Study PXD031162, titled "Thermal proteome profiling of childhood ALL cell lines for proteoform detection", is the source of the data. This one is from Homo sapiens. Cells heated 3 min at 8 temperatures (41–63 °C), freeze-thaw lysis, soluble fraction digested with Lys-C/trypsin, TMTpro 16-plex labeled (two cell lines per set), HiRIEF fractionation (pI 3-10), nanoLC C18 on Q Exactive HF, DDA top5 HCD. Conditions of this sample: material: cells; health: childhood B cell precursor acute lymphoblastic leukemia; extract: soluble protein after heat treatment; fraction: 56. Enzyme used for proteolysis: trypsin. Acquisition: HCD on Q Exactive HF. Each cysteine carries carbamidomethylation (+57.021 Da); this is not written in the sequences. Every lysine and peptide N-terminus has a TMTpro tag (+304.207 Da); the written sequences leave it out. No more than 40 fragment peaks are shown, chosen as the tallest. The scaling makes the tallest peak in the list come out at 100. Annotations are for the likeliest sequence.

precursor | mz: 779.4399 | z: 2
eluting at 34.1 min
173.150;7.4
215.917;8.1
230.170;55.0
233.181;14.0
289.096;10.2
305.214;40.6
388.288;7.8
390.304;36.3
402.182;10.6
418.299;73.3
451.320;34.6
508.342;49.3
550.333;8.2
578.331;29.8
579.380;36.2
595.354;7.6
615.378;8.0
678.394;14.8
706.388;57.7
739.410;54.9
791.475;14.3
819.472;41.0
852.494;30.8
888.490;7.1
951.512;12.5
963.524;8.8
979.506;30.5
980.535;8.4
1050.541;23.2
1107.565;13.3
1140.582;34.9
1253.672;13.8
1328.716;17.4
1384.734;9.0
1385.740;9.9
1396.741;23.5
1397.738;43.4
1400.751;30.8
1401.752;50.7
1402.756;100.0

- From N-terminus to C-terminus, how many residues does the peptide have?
  Length: 8 residues.

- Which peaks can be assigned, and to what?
  int. CQ = 289.096, cleaved tag = 305.214, a1 = 390.304, int. CQL = 402.182, b1 = 418.299, y1 = 451.320, y2 = 508.342, a2 = 550.333, b2 = 578.331, y3 = 579.380, a3 = 678.394, b3 = 706.388, y4 = 739.410, a4 = 791.475, b4 = 819.472, y5 = 852.494, a5 = 951.512, y6-17 = 963.524, b5 = 979.506, b6 = 1050.541, b7 = 1107.565, y7 = 1140.582

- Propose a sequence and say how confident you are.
  LCQLCAGK
ID confidence: very strong
Alternative assignments: none close

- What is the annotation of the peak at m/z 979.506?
  The peak at m/z 979.506 is assigned to b5, which represents the first 5 residues (LCQLC), charge 1+.

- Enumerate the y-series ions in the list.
  y1, y2, y3, y4, y5 and y7.

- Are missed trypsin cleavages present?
  No.

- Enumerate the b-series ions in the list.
  b1, b2, b3, b4, b5, b6 and b7.